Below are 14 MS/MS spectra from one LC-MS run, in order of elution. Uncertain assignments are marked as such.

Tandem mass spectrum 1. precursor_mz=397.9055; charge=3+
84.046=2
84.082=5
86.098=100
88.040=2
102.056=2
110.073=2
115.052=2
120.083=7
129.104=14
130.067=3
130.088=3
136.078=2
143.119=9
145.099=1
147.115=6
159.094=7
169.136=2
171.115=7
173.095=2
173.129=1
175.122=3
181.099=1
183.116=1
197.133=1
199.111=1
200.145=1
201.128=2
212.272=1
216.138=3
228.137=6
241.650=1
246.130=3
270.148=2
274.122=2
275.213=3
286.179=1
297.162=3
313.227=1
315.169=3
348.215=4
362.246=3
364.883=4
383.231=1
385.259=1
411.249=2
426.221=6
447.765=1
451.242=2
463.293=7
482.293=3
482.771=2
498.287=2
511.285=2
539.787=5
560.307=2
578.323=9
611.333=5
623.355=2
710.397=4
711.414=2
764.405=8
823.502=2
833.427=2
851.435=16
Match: VPTALVEAHVR, 80%; else another sequence or form, 20%
Measured neutral mass: 1190.695 Da
Assignments: imm(E-H2O) = 84.046, imm(L/I) = 86.098, imm(E) = 102.056, imm(H) = 110.073, int. TA-CO = 145.099, a2 = 169.136, int. PT-CO = 171.115, int. TA = 173.095, y1 = 175.122, int. PT-H2O = 181.099, b2 = 197.133, int. PT = 199.111, y4²⁺ = 241.650, int. PTA = 270.148, int. TAL = 286.179, y5-H2O²⁺ = 297.162, int. PTAL = 383.231, y3 = 411.249, y8²⁺ = 447.765, b5 = 482.293, y9²⁺ = 498.287, y5 = 611.333, b7 = 710.397

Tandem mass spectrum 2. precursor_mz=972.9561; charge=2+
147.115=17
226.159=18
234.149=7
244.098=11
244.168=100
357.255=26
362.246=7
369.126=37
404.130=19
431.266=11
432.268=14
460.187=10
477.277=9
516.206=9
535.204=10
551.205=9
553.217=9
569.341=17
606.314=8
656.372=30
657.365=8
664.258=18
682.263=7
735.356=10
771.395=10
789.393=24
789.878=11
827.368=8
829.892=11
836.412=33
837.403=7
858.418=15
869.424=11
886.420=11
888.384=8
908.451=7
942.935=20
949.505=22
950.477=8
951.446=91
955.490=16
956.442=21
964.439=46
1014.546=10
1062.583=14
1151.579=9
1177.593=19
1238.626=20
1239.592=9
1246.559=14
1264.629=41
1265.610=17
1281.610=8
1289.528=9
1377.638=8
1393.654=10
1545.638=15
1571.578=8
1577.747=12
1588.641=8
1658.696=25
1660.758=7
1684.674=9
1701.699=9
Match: NEC[Carbamidomethyl]FLSHK[Carbamyl]DDSPDLPK, 65%; else another sequence or form, 35%
Measured neutral mass: 1943.898 Da
Assignments: y1 = 147.115, y2-H2O = 226.159, b2 = 244.098, y2 = 244.168, y3 = 357.255, b3 = 404.130, b4 = 551.205, y5 = 569.341, y6 = 656.372, y7 = 771.395, y8 = 886.420, b7 = 888.384, precursor-NH3²⁺ = 964.439, y11 = 1281.610, b10 = 1289.528, y12-NH3 = 1377.638, b13-NH3 = 1571.578, b13 = 1588.641, b14-NH3 = 1684.674, b14 = 1701.699

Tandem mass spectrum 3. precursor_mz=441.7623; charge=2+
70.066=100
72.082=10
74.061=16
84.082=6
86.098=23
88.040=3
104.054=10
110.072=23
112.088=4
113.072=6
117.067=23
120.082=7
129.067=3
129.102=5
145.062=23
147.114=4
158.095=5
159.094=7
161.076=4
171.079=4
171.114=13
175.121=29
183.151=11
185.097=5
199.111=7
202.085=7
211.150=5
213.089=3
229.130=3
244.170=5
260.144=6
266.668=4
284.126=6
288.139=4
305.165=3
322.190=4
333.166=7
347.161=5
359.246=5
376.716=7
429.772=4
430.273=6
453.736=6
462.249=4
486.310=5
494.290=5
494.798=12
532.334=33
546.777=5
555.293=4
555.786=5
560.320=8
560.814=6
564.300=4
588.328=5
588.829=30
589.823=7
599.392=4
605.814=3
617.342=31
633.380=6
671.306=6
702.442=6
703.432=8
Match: DPALLTPR, 30%; else another sequence or form, 70%
Measured neutral mass: 881.510 Da
Assignments: imm(P) = 70.066, imm(T) = 74.061, imm(L/I) = 86.098, a1 = 88.040, imm(R-NH3) = 112.088, y1-NH3 = 158.095, y1 = 175.121, a2 = 185.097, b2 = 213.089, b3 = 284.126, y4 = 486.310, y5 = 599.392

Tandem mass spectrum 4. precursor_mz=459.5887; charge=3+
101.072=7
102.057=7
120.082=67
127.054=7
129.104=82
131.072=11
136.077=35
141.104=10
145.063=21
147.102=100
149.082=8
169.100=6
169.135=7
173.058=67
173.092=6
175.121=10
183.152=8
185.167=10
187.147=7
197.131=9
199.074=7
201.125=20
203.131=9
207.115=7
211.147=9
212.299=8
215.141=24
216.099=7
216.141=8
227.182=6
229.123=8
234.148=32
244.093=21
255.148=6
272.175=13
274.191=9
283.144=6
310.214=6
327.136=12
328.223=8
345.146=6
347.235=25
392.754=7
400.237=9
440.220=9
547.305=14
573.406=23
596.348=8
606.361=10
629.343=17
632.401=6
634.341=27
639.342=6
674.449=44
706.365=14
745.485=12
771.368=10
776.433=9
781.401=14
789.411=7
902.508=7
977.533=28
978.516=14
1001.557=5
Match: VGDKPVFSFQPR, 99%
Molecular formula: C64H97N17O17 | Calculated mass: 1375.7248 Da | Backbone bonds with an ion: 8 of 11 | Measured neutral mass: 1375.744 Da | Order not shown by the fragments: G2-K4, P5-V6
Assignments: imm(Q) = 101.072, imm(F) = 120.082, a2 = 129.104, y1 = 175.121, y2-NH3 = 255.148, y2 = 272.175, y3 = 400.237, y4 = 547.305, b6 = 596.348, y5 = 634.341, y11²⁺ = 639.342, int. PVFSFQ = 706.365, y6 = 781.401, y8 = 977.533

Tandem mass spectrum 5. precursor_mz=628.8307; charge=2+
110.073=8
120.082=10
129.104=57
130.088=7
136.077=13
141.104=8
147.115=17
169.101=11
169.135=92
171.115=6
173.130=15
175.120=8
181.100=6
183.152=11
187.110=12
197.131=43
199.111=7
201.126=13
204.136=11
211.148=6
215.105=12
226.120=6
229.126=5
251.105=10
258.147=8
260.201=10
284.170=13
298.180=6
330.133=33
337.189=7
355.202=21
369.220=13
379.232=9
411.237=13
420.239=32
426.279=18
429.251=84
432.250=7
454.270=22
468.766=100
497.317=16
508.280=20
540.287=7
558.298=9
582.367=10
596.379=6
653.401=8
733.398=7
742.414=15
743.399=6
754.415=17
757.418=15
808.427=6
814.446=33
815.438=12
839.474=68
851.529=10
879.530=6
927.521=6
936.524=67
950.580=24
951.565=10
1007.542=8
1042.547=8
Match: VDDLGPEVGDIK, 90%
Molecular formula: C54H89N13O21 | Calculated mass: 1255.6296 Da | Backbone bonds with an ion: 7 of 11 | Measured neutral mass: 1255.647 Da | Order not shown by the fragments: V1-D2, P6-V8, G9-D10
Assignments: y1-H2O = 129.104, y1-NH3 = 130.088, y1 = 147.115, a2 = 187.110, b2 = 215.105, y2 = 260.201, b3 = 330.133, y4 = 432.250, y7 = 757.418, y8 = 814.446, y9 = 927.521, y10 = 1042.547

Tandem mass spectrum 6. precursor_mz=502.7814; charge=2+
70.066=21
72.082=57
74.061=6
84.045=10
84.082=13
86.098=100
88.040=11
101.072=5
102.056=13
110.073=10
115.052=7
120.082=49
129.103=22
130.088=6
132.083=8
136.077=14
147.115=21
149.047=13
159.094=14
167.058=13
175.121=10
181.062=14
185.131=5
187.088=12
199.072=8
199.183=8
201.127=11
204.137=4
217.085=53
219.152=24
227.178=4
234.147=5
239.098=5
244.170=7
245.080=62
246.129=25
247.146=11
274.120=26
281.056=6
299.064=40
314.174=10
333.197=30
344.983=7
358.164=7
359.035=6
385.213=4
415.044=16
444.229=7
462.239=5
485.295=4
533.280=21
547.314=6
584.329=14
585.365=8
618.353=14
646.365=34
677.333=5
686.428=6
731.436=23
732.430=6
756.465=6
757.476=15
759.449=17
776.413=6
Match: SWLAAELSK, 80%; else another sequence or form, 20%
Measured neutral mass: 1003.548 Da
Assignments: imm(E-H2O) = 84.045, imm(K-NH3) = 84.082, imm(L/I) = 86.098, imm(E) = 102.056, y1-H2O = 129.103, y1-NH3 = 130.088, y1 = 147.115, imm(W) = 159.094, y2 = 234.147, a2 = 246.129, b2 = 274.120, int. AEL = 314.174, int. LAAE = 385.213, y5 = 547.314, y6 = 618.353, y7 = 731.436

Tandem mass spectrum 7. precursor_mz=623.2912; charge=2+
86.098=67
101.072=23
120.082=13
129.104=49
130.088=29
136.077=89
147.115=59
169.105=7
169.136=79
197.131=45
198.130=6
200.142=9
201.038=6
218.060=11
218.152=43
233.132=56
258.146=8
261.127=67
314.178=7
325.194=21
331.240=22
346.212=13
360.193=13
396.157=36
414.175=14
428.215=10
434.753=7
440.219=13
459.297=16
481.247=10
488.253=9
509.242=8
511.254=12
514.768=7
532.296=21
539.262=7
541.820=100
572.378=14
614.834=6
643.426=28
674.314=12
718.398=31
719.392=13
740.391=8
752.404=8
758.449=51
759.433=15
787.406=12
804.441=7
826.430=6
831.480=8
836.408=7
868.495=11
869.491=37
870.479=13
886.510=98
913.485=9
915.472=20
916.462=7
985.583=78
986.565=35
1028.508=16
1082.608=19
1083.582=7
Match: GC[Carbamidomethyl]DSGFGFSLAK, 99%
Molecular formula: C54H80N14O18S | Calculated mass: 1244.5496 Da | Backbone bonds with an ion: 6 of 11 | Measured neutral mass: 1244.568 Da | Order not shown by the fragments: G1-C2, G5-S9
Assignments: imm(L/I) = 86.098, imm(F) = 120.082, y1-H2O = 129.104, y1-NH3 = 130.088, y1 = 147.115, y2-H2O = 200.142, b2 = 218.060, y2 = 218.152, y3 = 331.240, y10²⁺ = 514.768, y7-NH3 = 752.404, y8 = 826.430, y9 = 913.485, y10 = 1028.508

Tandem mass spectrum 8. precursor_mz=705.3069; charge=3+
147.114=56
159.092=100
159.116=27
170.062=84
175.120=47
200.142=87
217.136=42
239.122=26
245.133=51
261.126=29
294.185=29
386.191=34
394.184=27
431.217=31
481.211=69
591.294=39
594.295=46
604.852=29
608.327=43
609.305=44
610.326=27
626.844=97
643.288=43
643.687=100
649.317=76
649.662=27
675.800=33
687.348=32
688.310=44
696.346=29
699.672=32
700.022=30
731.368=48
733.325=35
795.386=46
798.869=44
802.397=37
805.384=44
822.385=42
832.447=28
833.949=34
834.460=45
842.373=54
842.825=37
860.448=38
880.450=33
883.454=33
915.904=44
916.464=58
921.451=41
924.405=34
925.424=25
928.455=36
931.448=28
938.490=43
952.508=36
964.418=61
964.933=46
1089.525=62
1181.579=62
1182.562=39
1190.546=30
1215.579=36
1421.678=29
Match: WPFSMDC[Carbamidomethyl]TGTEAHISSC[Carbamidomethyl]K, 90%
Molecular formula: C89H132N24O30S3 | Calculated mass: 2112.8703 Da | Backbone bonds with an ion: 13 of 17 | Measured neutral mass: 2112.899 Da | Order not shown by the fragments: P2-F3, S4-M5, G9-T10, S16-C17
Assignments: y1 = 147.114, imm(W) = 159.092, y3 = 394.184, b3 = 431.217, y4 = 481.211, y5 = 594.295, y12²⁺ = 675.800, y6 = 731.368, y13²⁺ = 733.325, y7 = 802.397, y8 = 931.448, y17²⁺ = 964.418, y10 = 1089.525, y11 = 1190.546

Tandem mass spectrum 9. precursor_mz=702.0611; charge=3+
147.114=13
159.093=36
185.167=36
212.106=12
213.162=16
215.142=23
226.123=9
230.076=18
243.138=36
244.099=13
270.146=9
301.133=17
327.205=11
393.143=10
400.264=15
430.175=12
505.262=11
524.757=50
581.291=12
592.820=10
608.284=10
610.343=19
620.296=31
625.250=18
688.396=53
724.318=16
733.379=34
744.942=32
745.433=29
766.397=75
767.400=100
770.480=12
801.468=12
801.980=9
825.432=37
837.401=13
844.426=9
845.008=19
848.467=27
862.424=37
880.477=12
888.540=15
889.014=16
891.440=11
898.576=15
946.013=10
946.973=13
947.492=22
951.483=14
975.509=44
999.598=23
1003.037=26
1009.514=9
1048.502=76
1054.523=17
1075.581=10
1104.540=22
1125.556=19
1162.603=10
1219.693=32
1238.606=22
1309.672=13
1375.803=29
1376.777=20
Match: VNN[Deamidated]SSLIGVGYTQTLRPGVK, 40%; else VN[Deamidated]NSSLIGVGYTQTLRPGVK, 35%; else another sequence or form, 25%
Measured neutral mass: 2103.161 Da
Assignments under the best match: y1 = 147.114, y11²⁺ = 610.343, y13²⁺ = 688.396, y14²⁺ = 744.942, y7 = 770.480, y15²⁺ = 801.468, b16-NH3²⁺ = 844.426, y18²⁺ = 946.013, y9 = 999.598, y19²⁺ = 1003.037, y11 = 1219.693

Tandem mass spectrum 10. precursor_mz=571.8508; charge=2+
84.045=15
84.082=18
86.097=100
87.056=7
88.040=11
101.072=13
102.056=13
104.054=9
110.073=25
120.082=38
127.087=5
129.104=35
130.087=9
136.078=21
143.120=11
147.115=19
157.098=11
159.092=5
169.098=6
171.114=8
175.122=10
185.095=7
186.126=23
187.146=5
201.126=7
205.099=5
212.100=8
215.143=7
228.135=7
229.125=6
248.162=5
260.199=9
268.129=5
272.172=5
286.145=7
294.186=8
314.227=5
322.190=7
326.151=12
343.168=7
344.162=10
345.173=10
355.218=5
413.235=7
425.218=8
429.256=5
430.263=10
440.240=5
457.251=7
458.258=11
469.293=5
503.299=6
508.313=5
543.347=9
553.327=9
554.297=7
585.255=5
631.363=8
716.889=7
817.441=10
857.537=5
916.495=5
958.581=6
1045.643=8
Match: PSTTQVVGILK, 70%; else another sequence or form, 30%
Measured neutral mass: 1141.687 Da
Assignments: imm(Q-NH3) = 84.045, imm(K-NH3) = 84.082, imm(L/I) = 86.097, imm(Q) = 101.072, y1-H2O = 129.104, y1-NH3 = 130.087, y1 = 147.115, a2 = 157.098, b2 = 185.095, y2 = 260.199, b3-H2O = 268.129, b3 = 286.145, y10 = 1045.643

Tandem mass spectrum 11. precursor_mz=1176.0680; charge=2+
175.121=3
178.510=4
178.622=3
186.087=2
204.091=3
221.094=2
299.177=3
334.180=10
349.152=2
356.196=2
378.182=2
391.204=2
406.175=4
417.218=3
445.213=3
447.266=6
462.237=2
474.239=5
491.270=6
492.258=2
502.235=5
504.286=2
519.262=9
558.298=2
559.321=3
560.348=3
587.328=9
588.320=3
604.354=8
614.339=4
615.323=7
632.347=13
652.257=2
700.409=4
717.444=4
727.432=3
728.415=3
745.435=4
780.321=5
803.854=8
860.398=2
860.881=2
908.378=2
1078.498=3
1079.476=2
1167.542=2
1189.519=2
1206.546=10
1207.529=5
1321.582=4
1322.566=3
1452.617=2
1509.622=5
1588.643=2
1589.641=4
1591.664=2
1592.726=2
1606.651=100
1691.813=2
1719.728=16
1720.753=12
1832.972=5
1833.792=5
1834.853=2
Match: IGQGYIIPGMDQGLQGAC[Carbamidomethyl]MGER, 99%
Molecular formula: C98H159N29O32S3 | Calculated mass: 2350.0868 Da | Backbone bonds with an ion: 14 of 21 | Measured neutral mass: 2350.121 Da | Order not shown by the fragments: I1-Q3, G13-L14, G16-A17, C18-E21
Assignments: y1 = 175.121, int. GY = 221.094, b3 = 299.177, int. GYI = 334.180, int. QGY = 349.152, b4 = 356.196, int. GQGY = 406.175, int. GYII = 447.266, int. QGYI = 462.237, a5 = 491.270, b5-NH3 = 502.235, b5 = 519.262, a6 = 604.354, b6-H2O = 614.339, b6-NH3 = 615.323, b6 = 632.347, y5 = 652.257, b7-H2O = 727.432, b7-NH3 = 728.415, b7 = 745.435, y7 = 780.321, y15²⁺ = 803.854, y16²⁺ = 860.398, y8 = 908.378, y10 = 1078.498, precursor-NH3²⁺ = 1167.542, y11-NH3 = 1189.519, y11 = 1206.546, y12 = 1321.582, y13 = 1452.617, y14 = 1509.622, y15-H2O = 1588.643, y15-NH3 = 1589.641

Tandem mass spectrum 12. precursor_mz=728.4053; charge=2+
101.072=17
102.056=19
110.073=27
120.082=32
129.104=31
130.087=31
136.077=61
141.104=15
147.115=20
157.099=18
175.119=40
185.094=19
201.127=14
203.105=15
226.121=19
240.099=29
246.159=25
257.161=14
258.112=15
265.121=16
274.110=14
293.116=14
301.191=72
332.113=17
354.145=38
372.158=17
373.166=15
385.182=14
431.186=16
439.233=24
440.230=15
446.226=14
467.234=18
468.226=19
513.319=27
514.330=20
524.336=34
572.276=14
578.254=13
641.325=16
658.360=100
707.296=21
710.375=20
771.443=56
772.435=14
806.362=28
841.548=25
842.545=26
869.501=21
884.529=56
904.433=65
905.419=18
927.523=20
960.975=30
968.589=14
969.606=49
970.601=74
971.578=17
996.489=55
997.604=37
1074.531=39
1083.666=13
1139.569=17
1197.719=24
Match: DGTGQLLLPLSDAR, 90%
Molecular formula: C62H106N18O22 | Calculated mass: 1454.7729 Da | Backbone bonds with an ion: 7 of 13 | Measured neutral mass: 1454.796 Da | Order not shown by the fragments: D1-T3, G4-Q5, P9-D12
Assignments: imm(Q) = 101.072, y1 = 175.119, y2 = 246.159, b3 = 274.110, y4-NH3 = 431.186, b6 = 572.276, y6-NH3 = 641.325, y6 = 658.360, y7 = 771.443, y8 = 884.529, y9 = 997.604

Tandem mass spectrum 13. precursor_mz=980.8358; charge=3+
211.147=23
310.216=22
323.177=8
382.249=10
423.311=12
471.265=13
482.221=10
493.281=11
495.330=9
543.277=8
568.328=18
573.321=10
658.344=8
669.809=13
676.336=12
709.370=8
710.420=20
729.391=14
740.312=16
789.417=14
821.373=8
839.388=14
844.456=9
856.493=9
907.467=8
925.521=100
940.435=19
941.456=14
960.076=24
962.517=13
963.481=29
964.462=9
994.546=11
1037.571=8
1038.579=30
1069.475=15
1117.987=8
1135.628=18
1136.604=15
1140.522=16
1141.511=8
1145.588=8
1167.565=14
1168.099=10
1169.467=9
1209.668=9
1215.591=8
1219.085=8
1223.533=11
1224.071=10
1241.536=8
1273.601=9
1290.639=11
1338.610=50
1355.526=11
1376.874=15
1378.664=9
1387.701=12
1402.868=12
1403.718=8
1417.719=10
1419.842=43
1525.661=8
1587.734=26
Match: AIPLVLVSGN[Deamidated]HDIGNTPTAETVEEFC[Carbamidomethyl]R, 45%; else AIPLVLVSGNHDIGN[Deamidated]TPTAETVEEFC[Carbamidomethyl]R, 40%; else another sequence or form, 15%
Measured neutral mass: 2939.486 Da
Assignments under the best match: int. PLV = 310.216, y3 = 482.221, y11²⁺ = 669.809, y5 = 740.312, y6-H2O = 821.373, y6 = 839.388, y7 = 940.435, y8 = 1069.475, y20²⁺ = 1117.987, y9 = 1140.522, y10-H2O = 1223.533, y22²⁺ = 1224.071, y10 = 1241.536, y23²⁺ = 1273.601, y11 = 1338.610, y25²⁺ = 1378.664

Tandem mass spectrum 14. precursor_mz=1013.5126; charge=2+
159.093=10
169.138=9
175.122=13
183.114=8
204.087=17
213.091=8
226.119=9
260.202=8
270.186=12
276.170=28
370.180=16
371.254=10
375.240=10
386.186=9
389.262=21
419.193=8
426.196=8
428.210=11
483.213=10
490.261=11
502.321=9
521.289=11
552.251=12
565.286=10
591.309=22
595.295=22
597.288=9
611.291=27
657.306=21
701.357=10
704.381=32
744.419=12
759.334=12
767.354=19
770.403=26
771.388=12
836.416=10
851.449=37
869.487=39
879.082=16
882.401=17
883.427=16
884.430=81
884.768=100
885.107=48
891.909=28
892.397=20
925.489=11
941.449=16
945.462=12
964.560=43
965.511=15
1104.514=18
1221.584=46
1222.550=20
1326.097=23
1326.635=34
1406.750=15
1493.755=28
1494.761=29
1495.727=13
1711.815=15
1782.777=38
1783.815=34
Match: DSIGC[Carbamidomethyl]STNNILFLTDVTR, 99%
Molecular formula: C85H140N24O31S | Calculated mass: 2024.9837 Da | Backbone bonds with an ion: 9 of 17 | Measured neutral mass: 2025.011 Da | Order not shown by the fragments: D1-S6, T7-I10
Assignments: y1 = 175.122, y2 = 276.170, y3 = 375.240, y4 = 490.261, y5 = 591.309, y6 = 704.381, y7 = 851.449, y8 = 964.560, y12 = 1406.750

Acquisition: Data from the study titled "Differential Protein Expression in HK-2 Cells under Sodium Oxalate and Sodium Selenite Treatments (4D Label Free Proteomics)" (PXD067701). organism=Homo sapiens. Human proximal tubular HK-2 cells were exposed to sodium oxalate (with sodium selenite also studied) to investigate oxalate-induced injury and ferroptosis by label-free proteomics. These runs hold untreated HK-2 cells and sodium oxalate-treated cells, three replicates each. Recorded for this sample: strain: HK-2; material: cells; treatment: sodium oxalate. The sample was digested using trypsin. The mass spectrometer used was Q Exactive, with HCD as the fragmentation method.